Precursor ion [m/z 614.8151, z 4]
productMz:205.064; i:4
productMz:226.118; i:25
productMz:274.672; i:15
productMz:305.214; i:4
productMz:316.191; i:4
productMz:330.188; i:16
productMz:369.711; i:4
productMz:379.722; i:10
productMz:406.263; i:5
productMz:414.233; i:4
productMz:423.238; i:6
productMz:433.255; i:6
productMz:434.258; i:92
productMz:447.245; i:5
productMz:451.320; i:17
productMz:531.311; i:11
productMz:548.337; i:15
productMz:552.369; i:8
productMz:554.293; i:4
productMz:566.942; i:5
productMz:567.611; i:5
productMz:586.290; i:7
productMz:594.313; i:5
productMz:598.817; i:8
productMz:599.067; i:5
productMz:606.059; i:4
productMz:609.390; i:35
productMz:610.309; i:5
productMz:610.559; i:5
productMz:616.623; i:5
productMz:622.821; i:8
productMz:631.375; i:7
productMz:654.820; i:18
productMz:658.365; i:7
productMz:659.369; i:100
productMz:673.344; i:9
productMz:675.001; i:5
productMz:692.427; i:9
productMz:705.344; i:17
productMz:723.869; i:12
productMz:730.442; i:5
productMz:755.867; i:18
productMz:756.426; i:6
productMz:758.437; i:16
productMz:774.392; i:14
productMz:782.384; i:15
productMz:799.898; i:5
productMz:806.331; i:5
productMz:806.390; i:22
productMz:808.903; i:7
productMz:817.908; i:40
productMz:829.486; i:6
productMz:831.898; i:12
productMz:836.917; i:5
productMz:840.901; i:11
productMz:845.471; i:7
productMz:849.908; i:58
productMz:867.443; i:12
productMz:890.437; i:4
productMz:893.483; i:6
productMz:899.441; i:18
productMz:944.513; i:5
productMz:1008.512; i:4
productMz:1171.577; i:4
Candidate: [TMTpro]-EPQVSTTTHYN[Deamidated]HM[Oxidation]GTK[TMTpro]
How sure: near certain, 99%
Modified residues: a TMTpro tag on the N-terminus, deamidation on N11, oxidation on M13 and a TMTpro tag on K16
Calculated monoisotopic mass: 2455.2299 Da
Share of listed intensity explained: 85%
From protein: Receptor-type tyrosine-protein phosphatase zeta (Ptprz1, B9EKR1)
Residues: 458-473
Observed mass: 2455.231 Da
Assigned peaks:
productMz:205.064; i:4; id:M[Oxidation]G internal
productMz:226.118; i:25; id:PQ internal
productMz:274.672; i:15; id:unassigned
productMz:305.214; i:4; id:cleaved tag
productMz:316.191; i:4; id:unassigned
productMz:330.188; i:16; id:unassigned
productMz:369.711; i:4; id:y4-H2O 2+
productMz:379.722; i:10; id:unassigned
productMz:406.263; i:5; id:a1
productMz:414.233; i:4; id:unassigned
productMz:423.238; i:6; id:unassigned
productMz:433.255; i:6; id:unassigned
productMz:434.258; i:92; id:b1
productMz:447.245; i:5; id:y5 2+
productMz:451.320; i:17; id:y1
productMz:531.311; i:11; id:b2
productMz:548.337; i:15; id:unassigned
productMz:552.369; i:8; id:y2
productMz:554.293; i:4; id:y7-CH4SO 2+
productMz:566.942; i:5; id:y12 3+
productMz:567.611; i:5; id:b12 3+
productMz:586.290; i:7; id:y7 2+
productMz:594.313; i:5; id:unassigned
productMz:598.817; i:8; id:precursor-CH4SO 4+
productMz:599.067; i:5; id:precursor-CH4SO 4+ 13C
productMz:606.059; i:4; id:unassigned
productMz:609.390; i:35; id:y3
productMz:610.309; i:5; id:precursor-H2O 4+
productMz:610.559; i:5; id:precursor-NH3 4+
productMz:616.623; i:5; id:b13 3+
productMz:622.821; i:8; id:y8-CH4SO 2+
productMz:631.375; i:7; id:a3
productMz:654.820; i:18; id:y8 2+
productMz:658.365; i:7; id:unassigned
productMz:659.369; i:100; id:b3
productMz:673.344; i:9; id:y9-CH4SO 2+
productMz:675.001; i:5; id:y15 3+
productMz:692.427; i:9; id:y4-CH4SO
productMz:705.344; i:17; id:y9 2+
productMz:723.869; i:12; id:y10-CH4SO 2+
productMz:730.442; i:5; id:a4
productMz:755.867; i:18; id:y10 2+
productMz:756.426; i:6; id:y4
productMz:758.437; i:16; id:b4
productMz:774.392; i:14; id:y11-CH4SO 2+
productMz:782.384; i:15; id:b11 2+
productMz:799.898; i:5; id:unassigned
productMz:806.331; i:5; id:unassigned
productMz:806.390; i:22; id:y11 2+
productMz:808.903; i:7; id:unassigned
productMz:817.908; i:40; id:y12-CH4SO 2+
productMz:829.486; i:6; id:y5-CH4SO
productMz:831.898; i:12; id:unassigned
productMz:836.917; i:5; id:unassigned
productMz:840.901; i:11; id:y12-H2O 2+
productMz:845.471; i:7; id:b5
productMz:849.908; i:58; id:y12 2+
productMz:867.443; i:12; id:y13-CH4SO 2+
productMz:890.437; i:4; id:y13-H2O 2+
productMz:893.483; i:6; id:y5
productMz:899.441; i:18; id:y13 2+
productMz:944.513; i:5; id:y6-CH4SO
productMz:1008.512; i:4; id:y6
productMz:1171.577; i:4; id:y7

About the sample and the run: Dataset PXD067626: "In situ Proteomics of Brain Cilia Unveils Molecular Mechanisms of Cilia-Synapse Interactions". The analysed material came from Mus musculus. Sample conditions: extract: streptavidin-enriched biotinylated proteins; fraction: fraction 4. For digestion, trypsin was used. Fragmented using HCD.